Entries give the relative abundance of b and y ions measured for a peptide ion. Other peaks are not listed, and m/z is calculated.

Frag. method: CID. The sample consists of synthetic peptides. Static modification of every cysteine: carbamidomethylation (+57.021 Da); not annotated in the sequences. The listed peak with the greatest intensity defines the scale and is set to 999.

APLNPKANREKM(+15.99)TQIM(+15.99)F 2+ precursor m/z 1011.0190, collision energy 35
* 282.1812 / 1 b3
* 313.1216 / 14 y2
* 396.2242 / 79 b4
* 426.2057 / 49 y3
* 481.7802 / 2 b9++
* 493.2769 / 8 b5
* 530.2461 / 6 y8++
* 546.3015 / 3 b10++
* 554.2643 / 20 y4
* 610.3489 / 12 b11++
* 621.3719 / 44 b6
* 655.3120 / 32 y5
* 665.3181 / 6 y10++
* 683.8666 / 15 b12++
* 692.4090 / 30 b7
* 734.3904 / 25 b13++
* 764.8842 / 12 y12++
* 798.4197 / 221 b14++
* 802.3474 / 49 y6
* 806.4519 / 98 b8
* 813.4105 / 220 y13++
* 854.9618 / 999 b15++
* 870.4320 / 294 y14++
* 926.9741 / 128 y15++
* 928.4795 / 468 b16++
* 930.4423 / 70 y7
* 962.5530 / 131 b9
* 975.5004 / 60 y16++
* 1059.4850 / 29 y8
* 1091.5956 / 152 b10
* 1215.5861 / 25 y9
* 1219.6906 / 261 b11
* 1329.6290 / 53 y10
* 1366.7260 / 102 b12
* 1400.6661 / 79 y11
* 1467.7737 / 30 b13
* 1528.7610 / 7 y12
* 1595.8323 / 40 b14
* 1625.8138 / 92 y13
* 1708.9163 / 20 b15
* 1739.8567 / 16 y14
* 1852.9408 / 5 y15
* 1855.9517 / 1 b16

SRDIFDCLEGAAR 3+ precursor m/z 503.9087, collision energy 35
* 159.1002 / 3 y3++
* 175.1190 / 56 y1
* 180.0873 / 1 b3++
* 244.1404 / 9 b2
* 246.1561 / 70 y2
* 252.1323 / 43 y5++
* 308.6743 / 68 y6++
* 310.1635 / 12 b5++
* 317.1932 / 72 y3
* 359.1674 / 15 b3
* 367.6770 / 47 b6++
* 374.2146 / 999 y4
* 388.6896 / 101 y7++
* 446.2031 / 88 y8++
* 447.6924 / 173 b7++
* 472.2514 / 56 b4
* 503.2572 / 1 y5
* 519.7373 / 39 y9++
* 568.7557 / 621 b9++
* 576.2793 / 7 y10++
* 597.2664 / 76 b10++
* 616.3413 / 153 y6
* 619.3198 / 71 b5
* 632.7850 / 61 b11++
* 633.7928 / 52 y11++
* 668.3035 / 39 b12++
* 711.8433 / 1 y12++
* 734.3468 / 88 b6
* 776.3719 / 25 y7
* 891.3989 / 18 y8
* 894.3774 / 115 b7
* 1007.4615 / 71 b8
* 1038.4673 / 1 y9
* 1136.5040 / 1 b9
* 1151.5514 / 1 y10

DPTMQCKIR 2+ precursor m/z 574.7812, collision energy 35
* 175.1190 / 8 y1
* 213.0870 / 2 b2
* 288.2030 / 8 y2
* 314.1347 / 9 b3
* 416.2980 / 7 y3
* 418.2175 / 19 y6++
* 431.1833 / 1 b7++
* 445.1751 / 6 b4
* 468.7413 / 73 y7++
* 487.7253 / 4 b8++
* 517.2677 / 999 y8++
* 704.3872 / 42 y5
* 733.2643 / 6 b6
* 835.4277 / 31 y6
* 861.3593 / 8 b7
* 936.4753 / 13 y7
* 974.4434 / 15 b8
* 1033.5281 / 1 y8

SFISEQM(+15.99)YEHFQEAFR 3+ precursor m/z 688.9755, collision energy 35
* 235.1077 / 73 b2
* 322.1874 / 4 y2
* 325.6665 / 1 y5++
* 348.1918 / 51 b3
* 393.2245 / 9 y3
* 399.2007 / 4 y6++
* 435.2238 / 16 b4
* 467.7301 / 29 y7++
* 522.2671 / 17 y4
* 532.2514 / 12 y8++
* 564.2664 / 11 b5
* 613.7831 / 22 y9++
* 634.7662 / 5 b10++
* 650.3256 / 13 y5
* 692.3250 / 1 b6
* 708.3005 / 4 b11++
* 751.3301 / 151 y11++
* 772.3297 / 17 b12++
* 797.3940 / 10 y6
* 815.8514 / 156 y12++
* 836.8510 / 7 b13++
* 839.3604 / 8 b7
* 859.3674 / 999 y13++
* 872.3696 / 9 b14++
* 915.9094 / 685 y14++
* 934.4530 / 9 y7
* 945.9038 / 5 b15++
* 989.4436 / 3 y15++
* 1002.4237 / 6 b8
* 1063.4956 / 3 y8
* 1131.4663 / 5 b9
* 1226.5588 / 1 y9
* 1268.5253 / 1 b10
* 1373.5942 / 1 y10
* 1415.5936 / 1 b11
* 1543.6522 / 1 b12

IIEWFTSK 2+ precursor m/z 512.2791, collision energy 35
* 147.1128 / 1 y1
* 227.1754 / 227 b2
* 234.1448 / 15 y2
* 335.1925 / 27 y3
* 356.2180 / 61 b3
* 399.1951 / 9 y6++
* 455.7371 / 10 y7++
* 482.2609 / 46 y4
* 542.2973 / 16 b4
* 668.3402 / 187 y5
* 689.3657 / 15 b5
* 790.4134 / 13 b6
* 797.3828 / 999 y6
* 877.4454 / 5 b7
* 910.4669 / 60 y7

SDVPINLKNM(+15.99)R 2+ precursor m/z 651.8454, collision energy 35
* 203.0663 / 3 b2
* 302.1347 / 17 b3
* 322.1544 / 18 y2
* 339.1918 / 5 y5++
* 396.2133 / 29 y6++
* 399.1874 / 28 b4
* 434.2504 / 1 b8++
* 436.1973 / 94 y3
* 452.7553 / 13 y7++
* 491.2718 / 2 b9++
* 501.2817 / 977 y8++
* 512.2715 / 13 b5
* 550.8159 / 999 y9++
* 564.2922 / 80 y4
* 608.3293 / 20 y10++
* 626.3144 / 12 b6
* 677.3763 / 40 y5
* 739.3985 / 38 b7
* 791.4193 / 125 y6
* 867.4935 / 10 b8
* 904.5033 / 31 y7
* 981.5364 / 13 b9
* 1001.5561 / 178 y8
* 1100.6245 / 3 y9
* 1128.5718 / 6 b10

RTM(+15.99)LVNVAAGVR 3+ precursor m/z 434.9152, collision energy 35
* 166.1080 / 3 y3++
* 175.1190 / 16 y1
* 201.6266 / 17 y4++
* 203.0994 / 3 b3++
* 237.1452 / 83 y5++
* 258.1561 / 4 b2
* 259.6414 / 25 b4++
* 274.1874 / 46 y2
* 286.6794 / 62 y6++
* 309.1756 / 382 b5++
* 331.2088 / 438 y3
* 343.7008 / 136 y7++
* 366.1971 / 155 b6++
* 393.2350 / 44 y8++
* 402.2459 / 999 y4
* 405.1915 / 25 b3
* 415.7313 / 992 b7++
* 451.2498 / 559 b8++
* 473.2831 / 804 y5
* 486.7684 / 460 b9++
* 515.2791 / 60 b10++
* 518.2755 / 127 b4
* 523.2948 / 11 y10++
* 564.8134 / 26 b11++
* 572.3515 / 101 y6
* 617.3439 / 143 b5
* 686.3944 / 298 y7
* 731.3868 / 176 b6
* 785.4628 / 7 y8
* 830.4553 / 97 b7
* 901.4924 / 7 b8
* 1029.5510 / 1 b10

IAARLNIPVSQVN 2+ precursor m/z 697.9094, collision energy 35
* 232.1292 / 19 y2
* 256.1656 / 1 b3
* 360.1878 / 10 y3
* 412.2667 / 37 b4
* 425.2689 / 5 b8++
* 447.2198 / 52 y4
* 474.8031 / 13 b9++
* 518.3191 / 10 b10++
* 525.3508 / 31 b5
* 546.2882 / 5 y5
* 570.3302 / 1 y10++
* 582.3484 / 168 b11++
* 605.8488 / 21 y11++
* 631.8826 / 593 b12++
* 639.3937 / 56 b6
* 641.3673 / 9 y12++
* 643.3409 / 781 y6
* 752.4777 / 999 b7
* 756.4250 / 48 y7
* 849.5305 / 6 b8
* 870.4680 / 8 y8
* 948.5989 / 158 b9
* 983.5520 / 16 y9
* 1035.6310 / 42 b10
* 1139.6531 / 3 y10
* 1163.6896 / 67 b11
* 1210.6902 / 3 y11
* 1262.7579 / 4 b12
* 1281.7274 / 1 y12

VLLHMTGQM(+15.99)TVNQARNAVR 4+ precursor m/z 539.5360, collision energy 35
* 173.1159 / 13 y3++
* 175.1190 / 20 y1
* 205.7944 / 2 y5+++
* 213.1598 / 147 b2
* 230.1373 / 5 y4++
* 232.1550 / 2 b4++
* 272.1596 / 38 y7+++
* 274.1874 / 11 y2
* 308.1879 / 8 y5++
* 310.1739 / 10 y8+++
* 326.2438 / 26 b3
* 343.1967 / 21 y9+++
* 343.7065 / 54 y6++
* 345.2245 / 24 y3
* 348.1991 / 8 b6++
* 376.7098 / 36 b7++
* 376.8793 / 36 y10+++
* 407.7357 / 66 y7++
* 425.8911 / 344 y11+++
* 440.7391 / 382 b8++
* 459.2674 / 81 y4
* 463.3027 / 164 b4
* 464.7572 / 540 y8++
* 468.5772 / 131 y12+++
* 514.2568 / 547 b9++
* 514.2914 / 547 y9++
* 521.2670 / 211 y14+++
* 564.7806 / 937 b10++
* 564.8152 / 937 y10++
* 564.9471 / 937 y15+++
* 566.2922 / 80 b15+++
* 594.3432 / 71 b5
* 604.3065 / 45 b16+++
* 610.6334 / 91 y16+++
* 614.3149 / 46 b11++
* 615.3685 / 43 y5
* 627.9856 / 26 b17+++
* 638.3329 / 999 y11++
* 661.0084 / 23 b18+++
* 671.3363 / 24 b12++
* 686.0228 / 334 y18+++
* 686.4056 / 334 y6
* 695.3909 / 187 b6
* 702.3622 / 152 y12++
* 730.8730 / 111 y13++
* 735.3656 / 55 b13++
* 752.4124 / 165 b7
* 781.3968 / 90 y14++
* 814.4642 / 8 y7
* 846.9171 / 43 y15++
* 880.4709 / 166 b8
* 915.4465 / 23 y16++
* 928.5071 / 8 y8
* 941.4747 / 9 b17++
* 1027.5063 / 12 b9
* 1027.5756 / 12 y9
* 1028.5305 / 3 y18++
* 1128.5540 / 2 b10
* 1128.6232 / 2 y10

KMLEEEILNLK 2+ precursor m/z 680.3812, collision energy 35
* 260.1427 / 101 b2
* 260.1969 / 101 y2
* 365.2289 / 1 y6++
* 373.2268 / 54 b3
* 374.2398 / 146 y3
* 429.7502 / 1 y7++
* 437.2230 / 4 b7++
* 487.3239 / 159 y4
* 493.7650 / 14 b8++
* 494.2715 / 14 y8++
* 502.2694 / 80 b4
* 550.7864 / 24 b9++
* 550.8135 / 24 y9++
* 600.4079 / 169 y5
* 607.3285 / 66 b10++
* 616.3337 / 23 y10++
* 631.3120 / 62 b5
* 729.4505 / 182 y6
* 760.3546 / 98 b6
* 858.4931 / 356 y7
* 873.4387 / 184 b7
* 986.5227 / 246 b8
* 987.5357 / 422 y8
* 1100.5657 / 999 b9
* 1100.6198 / 999 y9
* 1213.6497 / 213 b10
* 1231.6603 / 753 y10

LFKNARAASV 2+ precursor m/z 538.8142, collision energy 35
* 205.1183 / 51 y2
* 252.1505 / 1 y5++
* 261.1598 / 102 b2
* 276.1554 / 56 y3
* 344.6905 / 2 y7++
* 347.1925 / 6 y4
* 365.7216 / 17 b6++
* 389.2547 / 30 b3
* 401.2401 / 21 b7++
* 408.7379 / 797 y8++
* 436.7587 / 237 b8++
* 480.2747 / 327 b9++
* 482.2722 / 515 y9++
* 503.2936 / 181 y5
* 503.2976 / 181 b4
* 574.3307 / 262 y6
* 574.3348 / 262 b5
* 688.3737 / 999 y7
* 730.4359 / 59 b6
* 801.4730 / 28 b7
* 816.4686 / 511 y8
* 872.5101 / 124 b8
* 959.5421 / 14 b9
* 963.5370 / 34 y9